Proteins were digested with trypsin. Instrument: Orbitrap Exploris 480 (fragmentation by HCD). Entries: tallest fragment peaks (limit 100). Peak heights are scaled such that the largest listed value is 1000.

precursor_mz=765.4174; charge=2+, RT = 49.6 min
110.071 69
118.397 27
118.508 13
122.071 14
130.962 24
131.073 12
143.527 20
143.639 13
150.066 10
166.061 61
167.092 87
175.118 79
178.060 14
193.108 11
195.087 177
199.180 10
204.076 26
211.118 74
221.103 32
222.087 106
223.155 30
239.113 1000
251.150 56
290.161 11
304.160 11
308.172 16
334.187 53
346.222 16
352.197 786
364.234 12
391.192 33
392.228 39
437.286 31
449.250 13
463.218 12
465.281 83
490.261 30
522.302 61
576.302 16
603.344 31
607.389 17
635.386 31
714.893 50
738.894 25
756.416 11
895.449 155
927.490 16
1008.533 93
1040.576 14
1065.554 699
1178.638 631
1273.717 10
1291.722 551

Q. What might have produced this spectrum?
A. THLIGIEYIVSER
Estimated confidence: 99%
Close rivals: nothing close

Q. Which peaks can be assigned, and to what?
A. 110.071: immonium H, 175.118: y1, 211.118: a2, 221.103: b2-H2O, 223.155: internal HL-CO, 239.113: b2, 251.150: internal HL, 304.160: y2, 334.187: b3-H2O, 352.197: b3, 364.234: internal HLI, 391.192: y3, 437.286: a4, 463.218: internal GIEY, 465.281: b4, 490.261: y4, 522.302: b5, 603.344: y5, 607.389: a6, 635.386: b6, 714.893: y12 2+, 756.416: precursor-H2O 2+, 895.449: y7, 927.490: b8, 1008.533: y8, 1040.576: b9, 1065.554: y9, 1178.638: y10, 1273.717: y11-H2O, 1291.722: y11